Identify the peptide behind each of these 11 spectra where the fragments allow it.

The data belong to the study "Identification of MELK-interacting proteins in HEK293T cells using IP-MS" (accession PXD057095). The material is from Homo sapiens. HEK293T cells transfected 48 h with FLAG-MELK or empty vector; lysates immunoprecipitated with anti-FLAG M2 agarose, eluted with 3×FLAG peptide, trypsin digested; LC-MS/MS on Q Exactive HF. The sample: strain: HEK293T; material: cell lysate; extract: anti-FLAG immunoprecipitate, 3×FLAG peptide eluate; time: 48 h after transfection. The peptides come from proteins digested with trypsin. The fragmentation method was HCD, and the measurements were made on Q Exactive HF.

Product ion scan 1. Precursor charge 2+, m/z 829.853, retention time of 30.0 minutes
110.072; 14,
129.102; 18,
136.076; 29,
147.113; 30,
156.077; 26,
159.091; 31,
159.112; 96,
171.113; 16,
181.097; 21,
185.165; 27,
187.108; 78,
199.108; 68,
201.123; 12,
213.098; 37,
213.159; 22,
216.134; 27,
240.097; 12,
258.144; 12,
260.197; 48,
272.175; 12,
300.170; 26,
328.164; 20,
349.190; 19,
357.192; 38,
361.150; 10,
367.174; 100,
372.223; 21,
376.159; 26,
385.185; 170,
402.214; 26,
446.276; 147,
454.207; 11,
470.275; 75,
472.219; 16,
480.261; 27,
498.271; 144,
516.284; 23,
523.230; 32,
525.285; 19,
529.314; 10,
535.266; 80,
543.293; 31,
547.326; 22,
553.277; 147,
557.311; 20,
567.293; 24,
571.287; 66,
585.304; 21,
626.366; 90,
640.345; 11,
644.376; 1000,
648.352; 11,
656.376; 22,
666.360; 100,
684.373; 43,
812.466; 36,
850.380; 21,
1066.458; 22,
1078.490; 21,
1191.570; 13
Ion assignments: no assignments
Putative IDs: unassigned

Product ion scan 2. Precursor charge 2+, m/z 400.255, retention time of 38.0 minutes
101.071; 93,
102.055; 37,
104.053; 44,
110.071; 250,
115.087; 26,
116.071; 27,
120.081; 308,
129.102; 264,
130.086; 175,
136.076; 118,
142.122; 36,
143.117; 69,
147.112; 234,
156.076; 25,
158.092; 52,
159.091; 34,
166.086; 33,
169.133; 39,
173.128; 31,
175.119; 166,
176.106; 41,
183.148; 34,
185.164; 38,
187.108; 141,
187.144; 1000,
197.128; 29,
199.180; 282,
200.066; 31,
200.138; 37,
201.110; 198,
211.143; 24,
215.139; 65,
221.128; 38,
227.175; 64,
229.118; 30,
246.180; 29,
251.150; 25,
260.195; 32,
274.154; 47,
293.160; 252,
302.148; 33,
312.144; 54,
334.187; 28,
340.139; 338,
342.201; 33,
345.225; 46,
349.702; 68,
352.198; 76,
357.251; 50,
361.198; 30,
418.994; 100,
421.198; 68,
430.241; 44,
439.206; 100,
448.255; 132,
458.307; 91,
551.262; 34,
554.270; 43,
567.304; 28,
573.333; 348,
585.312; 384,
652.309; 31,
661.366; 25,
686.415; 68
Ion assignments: y(5) at 573.33, a(2) at 199.18, y(1) at 175.12, y(4) at 458.31, y(6) at 686.42, b(2) at 227.18, y(1)-17 at 158.09, y(3) at 345.23, b(3) at 342.20
Putative IDs:
  LLDIVAR - fairly high
Modifications: none
Formula: C36H66N10O10
Order not shown by the fragments: V5-A6

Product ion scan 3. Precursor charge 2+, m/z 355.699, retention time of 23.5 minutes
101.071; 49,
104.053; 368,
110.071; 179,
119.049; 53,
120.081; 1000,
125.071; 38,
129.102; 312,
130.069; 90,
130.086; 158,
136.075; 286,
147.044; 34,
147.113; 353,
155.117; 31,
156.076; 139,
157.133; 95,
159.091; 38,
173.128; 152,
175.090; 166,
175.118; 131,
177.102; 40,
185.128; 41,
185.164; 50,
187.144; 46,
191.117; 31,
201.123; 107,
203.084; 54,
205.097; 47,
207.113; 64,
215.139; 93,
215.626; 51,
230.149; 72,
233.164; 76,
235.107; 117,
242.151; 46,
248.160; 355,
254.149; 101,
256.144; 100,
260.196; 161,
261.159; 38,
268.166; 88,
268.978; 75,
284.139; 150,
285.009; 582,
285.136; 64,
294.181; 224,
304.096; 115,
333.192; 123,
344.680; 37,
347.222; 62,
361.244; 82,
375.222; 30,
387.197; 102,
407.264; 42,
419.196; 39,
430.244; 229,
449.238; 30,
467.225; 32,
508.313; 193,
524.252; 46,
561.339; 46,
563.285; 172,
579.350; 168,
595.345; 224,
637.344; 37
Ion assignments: no assignments
Putative IDs: no peptide assigned

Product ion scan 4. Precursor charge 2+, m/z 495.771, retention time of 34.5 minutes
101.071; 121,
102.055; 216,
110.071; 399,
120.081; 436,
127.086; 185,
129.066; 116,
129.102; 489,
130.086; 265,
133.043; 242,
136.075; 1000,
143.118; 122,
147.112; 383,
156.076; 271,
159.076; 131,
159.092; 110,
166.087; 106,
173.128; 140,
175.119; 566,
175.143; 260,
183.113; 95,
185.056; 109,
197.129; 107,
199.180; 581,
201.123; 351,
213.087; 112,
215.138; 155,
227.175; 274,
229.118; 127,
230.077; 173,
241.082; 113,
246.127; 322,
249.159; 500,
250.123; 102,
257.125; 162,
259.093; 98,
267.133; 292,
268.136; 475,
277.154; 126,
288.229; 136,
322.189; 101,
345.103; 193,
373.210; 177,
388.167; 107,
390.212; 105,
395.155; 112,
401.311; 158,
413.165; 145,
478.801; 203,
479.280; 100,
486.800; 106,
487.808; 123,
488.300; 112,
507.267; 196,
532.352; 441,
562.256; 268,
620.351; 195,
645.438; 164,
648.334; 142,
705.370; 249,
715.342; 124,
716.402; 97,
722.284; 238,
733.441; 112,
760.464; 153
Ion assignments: no assignments
Putative IDs: no peptide assigned

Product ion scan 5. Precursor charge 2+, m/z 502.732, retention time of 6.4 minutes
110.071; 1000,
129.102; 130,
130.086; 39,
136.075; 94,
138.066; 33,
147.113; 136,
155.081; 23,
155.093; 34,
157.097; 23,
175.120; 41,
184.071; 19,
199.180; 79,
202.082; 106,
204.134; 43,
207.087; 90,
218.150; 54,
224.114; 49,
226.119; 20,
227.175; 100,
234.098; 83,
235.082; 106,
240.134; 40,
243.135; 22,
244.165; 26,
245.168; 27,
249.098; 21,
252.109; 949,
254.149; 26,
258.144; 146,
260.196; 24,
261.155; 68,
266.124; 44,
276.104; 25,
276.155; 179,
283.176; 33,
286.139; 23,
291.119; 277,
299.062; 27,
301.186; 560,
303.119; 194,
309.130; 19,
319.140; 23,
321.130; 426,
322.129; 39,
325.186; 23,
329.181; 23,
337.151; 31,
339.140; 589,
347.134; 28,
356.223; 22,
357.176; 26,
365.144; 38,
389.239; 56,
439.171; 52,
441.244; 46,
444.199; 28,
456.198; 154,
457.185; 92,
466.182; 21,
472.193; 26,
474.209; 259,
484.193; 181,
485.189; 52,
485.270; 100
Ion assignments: no assignments
Putative IDs: unidentified

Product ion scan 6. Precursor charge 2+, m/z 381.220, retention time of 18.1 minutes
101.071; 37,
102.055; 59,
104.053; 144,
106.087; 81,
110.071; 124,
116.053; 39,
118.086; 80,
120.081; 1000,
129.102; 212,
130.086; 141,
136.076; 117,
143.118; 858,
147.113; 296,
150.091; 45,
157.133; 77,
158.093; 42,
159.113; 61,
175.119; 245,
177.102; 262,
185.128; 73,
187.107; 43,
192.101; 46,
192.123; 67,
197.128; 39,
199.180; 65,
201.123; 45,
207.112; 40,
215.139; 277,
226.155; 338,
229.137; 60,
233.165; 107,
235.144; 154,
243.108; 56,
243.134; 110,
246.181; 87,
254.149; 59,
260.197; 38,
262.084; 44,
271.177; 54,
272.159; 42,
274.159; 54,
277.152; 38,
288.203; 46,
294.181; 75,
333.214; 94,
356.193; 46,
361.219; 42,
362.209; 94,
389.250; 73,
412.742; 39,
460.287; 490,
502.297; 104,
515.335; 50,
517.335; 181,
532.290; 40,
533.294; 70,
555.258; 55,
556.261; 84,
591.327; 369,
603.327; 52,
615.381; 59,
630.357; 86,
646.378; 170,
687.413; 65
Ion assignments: no assignments
Putative IDs: no reliable match

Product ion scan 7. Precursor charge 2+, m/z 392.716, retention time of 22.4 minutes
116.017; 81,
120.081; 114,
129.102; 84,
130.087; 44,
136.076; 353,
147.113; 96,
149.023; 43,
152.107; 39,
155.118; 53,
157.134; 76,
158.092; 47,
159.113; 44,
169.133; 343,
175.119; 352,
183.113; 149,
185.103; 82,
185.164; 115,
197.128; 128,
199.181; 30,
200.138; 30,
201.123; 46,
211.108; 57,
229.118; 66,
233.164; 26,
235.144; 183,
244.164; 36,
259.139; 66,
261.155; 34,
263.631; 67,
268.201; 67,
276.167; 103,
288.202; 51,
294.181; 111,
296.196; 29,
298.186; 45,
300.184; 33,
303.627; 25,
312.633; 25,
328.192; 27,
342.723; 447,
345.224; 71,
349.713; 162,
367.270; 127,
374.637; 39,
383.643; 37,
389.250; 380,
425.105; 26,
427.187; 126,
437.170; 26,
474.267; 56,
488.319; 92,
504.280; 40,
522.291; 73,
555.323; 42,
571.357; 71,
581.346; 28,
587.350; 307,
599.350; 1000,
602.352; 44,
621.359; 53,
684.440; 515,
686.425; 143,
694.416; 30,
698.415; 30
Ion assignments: no assignments
Putative IDs: unknown

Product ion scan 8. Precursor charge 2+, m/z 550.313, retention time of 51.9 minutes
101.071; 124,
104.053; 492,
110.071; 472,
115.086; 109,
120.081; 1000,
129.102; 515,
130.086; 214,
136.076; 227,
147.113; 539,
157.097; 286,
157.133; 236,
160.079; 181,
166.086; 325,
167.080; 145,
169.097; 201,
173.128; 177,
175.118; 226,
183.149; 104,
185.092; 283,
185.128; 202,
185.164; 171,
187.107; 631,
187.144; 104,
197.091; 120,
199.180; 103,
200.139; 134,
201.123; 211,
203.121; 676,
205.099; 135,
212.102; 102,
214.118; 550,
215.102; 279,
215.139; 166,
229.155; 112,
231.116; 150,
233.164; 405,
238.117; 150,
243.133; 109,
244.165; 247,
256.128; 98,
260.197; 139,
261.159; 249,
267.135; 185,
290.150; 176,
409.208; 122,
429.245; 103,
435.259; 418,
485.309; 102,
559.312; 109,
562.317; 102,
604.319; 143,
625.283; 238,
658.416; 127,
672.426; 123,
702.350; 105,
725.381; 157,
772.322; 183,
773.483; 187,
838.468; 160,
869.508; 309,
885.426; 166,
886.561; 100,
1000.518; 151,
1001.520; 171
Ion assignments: a(2) at 203.12, y(1) at 147.11, y(1)-18 at 129.10, immonium M at 104.05, y(8)^2+ at 435.26, y(8) at 869.51, y(1)-17 at 130.09, b(2) at 231.12, y(2) at 260.20, y(6) at 658.42
Putative IDs:
  MVPNGLDILK - medium

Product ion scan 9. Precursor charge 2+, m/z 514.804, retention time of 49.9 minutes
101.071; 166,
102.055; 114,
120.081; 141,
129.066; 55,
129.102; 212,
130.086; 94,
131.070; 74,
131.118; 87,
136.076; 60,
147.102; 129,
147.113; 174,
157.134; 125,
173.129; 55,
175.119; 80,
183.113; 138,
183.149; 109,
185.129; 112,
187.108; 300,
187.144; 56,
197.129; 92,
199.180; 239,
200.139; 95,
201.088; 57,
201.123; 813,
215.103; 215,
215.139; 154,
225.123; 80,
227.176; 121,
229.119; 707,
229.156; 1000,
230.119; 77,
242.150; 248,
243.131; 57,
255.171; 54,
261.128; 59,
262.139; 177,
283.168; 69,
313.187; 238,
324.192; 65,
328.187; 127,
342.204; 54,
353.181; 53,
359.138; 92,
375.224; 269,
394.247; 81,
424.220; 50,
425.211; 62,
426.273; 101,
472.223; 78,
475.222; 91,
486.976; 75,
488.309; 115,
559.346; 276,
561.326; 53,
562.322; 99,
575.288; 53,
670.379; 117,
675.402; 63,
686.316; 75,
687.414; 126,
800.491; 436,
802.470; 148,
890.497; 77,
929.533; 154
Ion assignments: y(3) at 375.22, b(2) at 242.15, y(1)-18 at 129.10, y(2) at 262.14, y(1) at 147.11, a(1) at 101.07, y(4) at 488.31, b(4) at 426.27, y(1)-17 at 130.09, b(2)-17 at 225.12
Putative IDs:
  QLLADLIDK - fairly high
Modifications: none
Formula: C46H81N11O15
Order not shown by the fragments: Q1-L2, L3-A4

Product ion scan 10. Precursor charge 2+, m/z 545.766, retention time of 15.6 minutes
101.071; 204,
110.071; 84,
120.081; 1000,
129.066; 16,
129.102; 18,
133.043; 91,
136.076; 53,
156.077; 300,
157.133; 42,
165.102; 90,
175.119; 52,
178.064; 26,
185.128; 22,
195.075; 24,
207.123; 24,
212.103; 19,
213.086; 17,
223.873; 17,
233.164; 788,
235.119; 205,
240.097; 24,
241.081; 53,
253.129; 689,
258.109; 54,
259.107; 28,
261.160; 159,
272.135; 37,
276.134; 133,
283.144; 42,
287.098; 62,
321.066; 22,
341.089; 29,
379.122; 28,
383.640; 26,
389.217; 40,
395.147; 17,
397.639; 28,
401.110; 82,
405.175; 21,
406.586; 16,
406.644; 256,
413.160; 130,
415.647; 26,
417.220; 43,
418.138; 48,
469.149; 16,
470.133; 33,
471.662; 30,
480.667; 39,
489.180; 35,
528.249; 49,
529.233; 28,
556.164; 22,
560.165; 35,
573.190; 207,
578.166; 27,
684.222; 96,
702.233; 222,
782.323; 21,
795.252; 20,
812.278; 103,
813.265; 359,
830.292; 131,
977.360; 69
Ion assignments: no assignments
Putative IDs: unknown

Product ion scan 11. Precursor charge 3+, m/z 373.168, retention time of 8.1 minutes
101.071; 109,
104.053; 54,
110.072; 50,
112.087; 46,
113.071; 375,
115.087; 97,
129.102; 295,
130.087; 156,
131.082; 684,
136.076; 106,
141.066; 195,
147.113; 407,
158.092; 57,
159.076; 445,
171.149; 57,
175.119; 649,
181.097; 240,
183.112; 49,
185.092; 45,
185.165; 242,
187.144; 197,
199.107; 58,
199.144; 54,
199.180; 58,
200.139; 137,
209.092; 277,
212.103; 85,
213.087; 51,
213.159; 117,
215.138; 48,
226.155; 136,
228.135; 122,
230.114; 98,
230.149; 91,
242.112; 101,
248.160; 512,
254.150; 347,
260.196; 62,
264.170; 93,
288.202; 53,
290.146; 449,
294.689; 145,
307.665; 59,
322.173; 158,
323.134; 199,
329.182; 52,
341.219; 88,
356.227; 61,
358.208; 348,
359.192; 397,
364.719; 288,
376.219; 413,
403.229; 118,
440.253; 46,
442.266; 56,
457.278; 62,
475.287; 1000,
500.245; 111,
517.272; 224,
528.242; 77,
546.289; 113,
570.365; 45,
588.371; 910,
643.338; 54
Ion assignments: no assignments
Putative IDs: no confident match